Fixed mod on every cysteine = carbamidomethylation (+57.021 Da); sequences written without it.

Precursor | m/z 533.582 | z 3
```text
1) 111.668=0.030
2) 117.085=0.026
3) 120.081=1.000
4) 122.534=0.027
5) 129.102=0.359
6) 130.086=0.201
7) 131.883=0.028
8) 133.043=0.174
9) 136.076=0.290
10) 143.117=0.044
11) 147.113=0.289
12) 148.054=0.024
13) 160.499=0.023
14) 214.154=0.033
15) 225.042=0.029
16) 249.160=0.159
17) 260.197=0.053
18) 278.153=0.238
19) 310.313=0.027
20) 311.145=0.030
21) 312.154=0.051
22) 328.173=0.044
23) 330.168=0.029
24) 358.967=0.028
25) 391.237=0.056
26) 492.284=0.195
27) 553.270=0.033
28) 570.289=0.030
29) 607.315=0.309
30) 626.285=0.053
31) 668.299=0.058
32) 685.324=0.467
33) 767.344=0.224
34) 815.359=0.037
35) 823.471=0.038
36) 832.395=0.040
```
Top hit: NGRIEDFCDTLMK
ID confidence: secure
Modifications: only the fixed ones; Molecular formula: C66H107N19O23S2; Bonds covered: 8 of 12; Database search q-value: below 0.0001; Protein match: Putative CRISPR-associated protein Cas8a1 (cas8a1, A0A060HUV4); Protein positions: 518-530; Taxon: Nitrososphaera viennensis; Stretches of unproven order: N1-R3, I4-D6
Fragment matches:
```text
1) 111.668=0.030 [?]
2) 117.085=0.026 [?]
3) 120.081=1.000 [Imm-F]
4) 122.534=0.027 [?]
5) 129.102=0.359 [y1-H2O]
6) 130.086=0.201 [y1-NH3]
7) 131.883=0.028 [?]
8) 133.043=0.174 [Imm-C(cam)]
9) 136.076=0.290 [?]
10) 143.117=0.044 [?]
11) 147.113=0.289 [y1]
12) 148.054=0.024 [?]
13) 160.499=0.023 [?]
14) 214.154=0.033 [?]
15) 225.042=0.029 [?]
16) 249.160=0.159 [?]
17) 260.197=0.053 [?]
18) 278.153=0.238 [y2]
19) 310.313=0.027 [?]
20) 311.145=0.030 [b3-NH3]
21) 312.154=0.051 [internal DTL-H2O]
22) 328.173=0.044 [b3]
23) 330.168=0.029 [internal DTL]
24) 358.967=0.028 [?]
25) 391.237=0.056 [y3]
26) 492.284=0.195 [y4]
27) 553.270=0.033 [b5-NH3]
28) 570.289=0.030 [?]
29) 607.315=0.309 [y5]
30) 626.285=0.053 [?]
31) 668.299=0.058 [b6-NH3]
32) 685.324=0.467 [b6]
33) 767.344=0.224 [y6]
34) 815.359=0.037 [b7-NH3]
35) 823.471=0.038 [?]
36) 832.395=0.040 [b7]
```

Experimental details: The sample material stems from Nitrososphaera viennensis EN76. Experimental condition: strain: EN76; material: cells; treatment: copper limitation (TETA chelator); time: 13 days; extract: TRIzol protein extract. The peptides result from digestion with trypsin. Acquired on Q Exactive Plus. Fragment m/z values are singly charged equivalents where a charge could be assigned, and as recorded otherwise.